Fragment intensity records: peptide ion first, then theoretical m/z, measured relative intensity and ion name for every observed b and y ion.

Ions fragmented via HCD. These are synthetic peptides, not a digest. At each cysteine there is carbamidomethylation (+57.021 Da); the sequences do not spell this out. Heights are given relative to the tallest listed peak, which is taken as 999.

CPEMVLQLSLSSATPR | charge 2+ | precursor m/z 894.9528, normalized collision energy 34
#1 175.119	552 y1
#2 258.091	281 b2
#3 272.172	280 y2
#4 373.219	440 y3
#5 387.133	999 b3
#6 444.257	45 y4
#7 518.174	575 b4
#8 530.293	202 y10 2+
#9 531.289	124 y5
#10 617.242	296 b5
#11 618.321	213 y6
#12 730.326	103 b6
#13 818.437	551 y8
#14 858.385	54 b7
#15 931.521	435 y9
#16 1059.579	577 y10
#17 1172.663	728 y11
#18 1271.732	262 y12
#19 1402.772	123 y13

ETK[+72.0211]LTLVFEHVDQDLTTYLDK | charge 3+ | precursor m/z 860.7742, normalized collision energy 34
#1 147.113	621 y1
#2 262.140	908 y2
#3 375.224	650 y3
#4 431.214	319 b3
#5 538.287	495 y4
#6 639.335	314 y5
#7 724.357	728 y12 2+
#8 740.383	306 y6
#9 758.429	357 b6
#10 853.467	293 y7
#11 862.412	473 y14 2+
#12 911.947	473 y15 2+
#13 968.489	353 y16 2+
#14 968.494	353 y8
#15 1019.012	621 y17 2+
#16 1075.554	330 y18 2+
#17 1211.579	999 y10
#18 1310.647	539 y11
#19 1447.706	434 y12
#20 1723.817	267 y14

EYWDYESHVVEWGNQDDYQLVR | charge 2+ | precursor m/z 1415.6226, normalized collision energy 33
#1 175.119	418 y1
#2 274.187	103 y2
#3 293.113	170 b2
#4 387.271	109 y3
#5 594.219	170 b4
#6 678.393	644 y5
#7 757.283	93 b5
#8 793.420	536 y6
#9 886.325	139 b6
#10 908.447	142 y7
#11 973.357	84 b7
#12 1110.416	289 b8
#13 1150.549	135 y9
#14 1207.570	999 y10
#15 1209.485	286 b9
#16 1308.553	165 b10
#17 1393.650	772 y11
#18 1437.596	95 b11
#19 1522.692	641 y12
#20 1621.760	801 y13
#21 1720.829	344 y14

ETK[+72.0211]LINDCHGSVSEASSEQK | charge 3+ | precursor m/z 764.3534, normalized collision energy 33
#1 147.113	335 y1
#2 231.098	161 b2
#3 275.171	372 y2
#4 431.214	397 b3
#5 491.246	149 y4
#6 578.278	342 y5
#7 623.289	412 y12 2+
#8 649.315	232 y6
#9 778.358	132 y7
#10 865.390	524 y8
#11 964.458	152 y9
#12 1051.490	272 y10
#13 1108.512	999 y11
#14 1245.571	247 y12

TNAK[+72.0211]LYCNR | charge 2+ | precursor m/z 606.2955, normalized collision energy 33
#1 175.119	229 y1
#2 216.098	999 b2
#3 244.129	8 b4 2+
#4 287.135	562 b3
#5 289.162	159 y2
#6 382.203	7 b6 2+
#7 487.251	157 b4
#8 600.335	44 b5
#9 1037.472	24 b8